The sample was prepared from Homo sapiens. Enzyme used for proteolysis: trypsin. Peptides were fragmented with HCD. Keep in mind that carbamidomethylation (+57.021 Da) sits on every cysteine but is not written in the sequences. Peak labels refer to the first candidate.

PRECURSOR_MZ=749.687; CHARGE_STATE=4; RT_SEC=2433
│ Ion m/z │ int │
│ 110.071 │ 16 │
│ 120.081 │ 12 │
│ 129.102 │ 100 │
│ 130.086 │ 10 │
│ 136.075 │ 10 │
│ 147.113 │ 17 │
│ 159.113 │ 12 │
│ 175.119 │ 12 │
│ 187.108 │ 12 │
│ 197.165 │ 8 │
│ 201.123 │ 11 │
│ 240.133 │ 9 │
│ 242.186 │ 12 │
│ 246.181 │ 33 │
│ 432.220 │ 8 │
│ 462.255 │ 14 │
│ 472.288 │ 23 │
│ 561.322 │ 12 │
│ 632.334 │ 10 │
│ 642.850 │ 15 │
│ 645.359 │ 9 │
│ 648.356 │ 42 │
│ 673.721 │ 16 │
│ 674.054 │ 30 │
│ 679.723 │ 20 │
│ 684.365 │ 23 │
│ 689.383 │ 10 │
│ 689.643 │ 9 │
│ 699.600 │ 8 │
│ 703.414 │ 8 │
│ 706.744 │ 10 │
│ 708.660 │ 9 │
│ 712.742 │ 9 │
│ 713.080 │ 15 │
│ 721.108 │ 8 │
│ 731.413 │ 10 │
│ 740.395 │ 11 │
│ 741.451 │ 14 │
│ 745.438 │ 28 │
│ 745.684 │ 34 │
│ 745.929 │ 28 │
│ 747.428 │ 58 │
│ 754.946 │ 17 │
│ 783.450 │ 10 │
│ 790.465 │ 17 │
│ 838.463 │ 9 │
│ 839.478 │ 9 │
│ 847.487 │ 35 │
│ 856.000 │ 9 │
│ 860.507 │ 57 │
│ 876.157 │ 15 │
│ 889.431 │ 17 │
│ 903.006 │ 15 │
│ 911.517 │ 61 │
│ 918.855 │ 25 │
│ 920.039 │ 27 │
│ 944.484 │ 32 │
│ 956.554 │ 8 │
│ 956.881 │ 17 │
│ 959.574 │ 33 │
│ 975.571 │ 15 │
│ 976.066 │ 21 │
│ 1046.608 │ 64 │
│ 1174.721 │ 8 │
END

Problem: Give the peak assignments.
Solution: 147.113 y1 +K; 246.181 y2 +V; 462.255 y4 +SE; 561.322 y5 +V; 648.356 y6 +S; 747.428 y7 +V; 860.507 y8 +L; 959.574 y9 +V; 1046.608 y10 +S; 1174.721 y11 +K; 838.463 y23^3; 876.157 y24^3 +L; 918.855 y25^3 +K; 956.554 y26^3 +L; 242.186 b2 +KL; 911.517 b8; 754.946 b13^2; 790.465 b14^2 +A; 847.487 b15^2 +N; 975.571 b17^2 +QK; 679.723 b18^3 +S; 712.742 b19^3 +V; 783.450 b21^3 +LV; 129.102 y1-18; 130.086 y1-17; 856.000 y16-18^2; 903.006 b16-17^2; 745.438 parent-17^4; 159.113 int(SV-28); 187.108 int(SV); 201.123 int(IS); 713.080 b19^3 M+1; 745.684 parent-17^4 M+1; 745.929 parent-17^4 M+2; 956.881 y26^3 M+1; 976.066 b17^2 M+1

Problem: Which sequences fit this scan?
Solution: KLKLNENAISRLQANQKSVLVSVSEVK (prob. 0.99)

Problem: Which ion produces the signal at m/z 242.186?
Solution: At m/z 242.186: b2, corresponding to the first 2 residues (KL), charge 1+.